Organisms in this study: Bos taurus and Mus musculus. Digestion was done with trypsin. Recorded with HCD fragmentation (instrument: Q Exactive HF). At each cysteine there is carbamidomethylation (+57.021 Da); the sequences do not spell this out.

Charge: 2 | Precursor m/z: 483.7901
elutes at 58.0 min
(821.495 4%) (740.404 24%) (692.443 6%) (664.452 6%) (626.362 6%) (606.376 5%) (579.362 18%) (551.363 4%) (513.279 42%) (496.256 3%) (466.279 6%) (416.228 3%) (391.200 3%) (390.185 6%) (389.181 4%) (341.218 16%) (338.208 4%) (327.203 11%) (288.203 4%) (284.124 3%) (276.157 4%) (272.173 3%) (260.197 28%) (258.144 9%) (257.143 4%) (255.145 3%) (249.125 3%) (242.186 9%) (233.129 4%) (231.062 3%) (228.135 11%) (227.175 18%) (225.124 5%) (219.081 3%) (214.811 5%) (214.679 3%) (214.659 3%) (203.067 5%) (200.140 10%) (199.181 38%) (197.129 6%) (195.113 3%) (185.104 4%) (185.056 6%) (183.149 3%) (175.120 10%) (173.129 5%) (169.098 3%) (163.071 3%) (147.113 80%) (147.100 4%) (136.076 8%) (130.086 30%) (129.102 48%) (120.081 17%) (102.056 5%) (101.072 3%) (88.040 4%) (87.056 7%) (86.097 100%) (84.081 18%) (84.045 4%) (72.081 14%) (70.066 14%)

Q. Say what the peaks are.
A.
175.120 → y1
272.173 → y2
416.228 → y4
513.279 → y5
257.143 → y5²⁺
626.362 → y6
740.404 → y7
227.175 → b2
341.218 → b3
551.363 → b5
255.145 → y2-NH3
496.256 → y5-NH3
199.181 → a2
70.066 → imm P
86.097 → imm L/I
87.056 → imm N

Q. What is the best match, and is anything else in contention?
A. LLNLPSGPR
Reliability: 0.99
Next best: -